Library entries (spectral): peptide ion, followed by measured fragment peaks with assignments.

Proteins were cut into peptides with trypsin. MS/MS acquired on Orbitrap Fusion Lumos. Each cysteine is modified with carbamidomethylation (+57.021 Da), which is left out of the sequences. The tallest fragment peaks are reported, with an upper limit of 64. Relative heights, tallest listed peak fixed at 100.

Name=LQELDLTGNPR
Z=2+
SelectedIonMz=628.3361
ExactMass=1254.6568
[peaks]
1014.52;100 <y9>|772.39;50 <y7>|885.48;44 <y8>|657.37;40 <y6>|242.15;37 <b2>|544.28;28 <y5>|801.46;27|1056.62;26|131.12;21|371.19;20 <b3>|
914.54;20|443.23;17 <y4>|1124.57;15 <y10-H2O>|661.37;15|225.12;15 <b2-NH3>|271.14;14|200.10;14|985.58;14|730.42;14|1125.55;12 <y10-NH3>|
1271.71;12|129.10;12|996.51;11 <y9-H2O>|272.17;10 <y2>|631.35;10|255.14;8 <y2-NH3>|258.11;7 <internal-QE>|677.88;6|183.08;6|175.12;5 <y1>|
208.10;5|354.17;5 <b3-NH3>|226.12;4|342.17;4|789.45;4|1106.56;4|404.22;3|469.19;3|214.15;3 <a2>|229.12;3 <internal-LD>|
754.38;3 <y7-H2O>|240.10;3 <internal-QE-H2O>|458.30;2|340.15;2|136.07;2|209.09;2|369.19;2 <y3-NH3>|244.16;2|386.21;2 <y3>|110.07;2|
244.13;2|367.20;2|325.15;2|101.07;2 <Imm-Q>|197.13;2 <internal-LT-H2O>|215.14;2 <internal-LT>|587.83;2|241.08;2|326.17;2|706.39;2|
212.10;2 <internal-NP>|230.11;2 <internal-QE-CO>|327.20;2|1142.57;2 <y10>
$$$$
Confidence in the match: very strong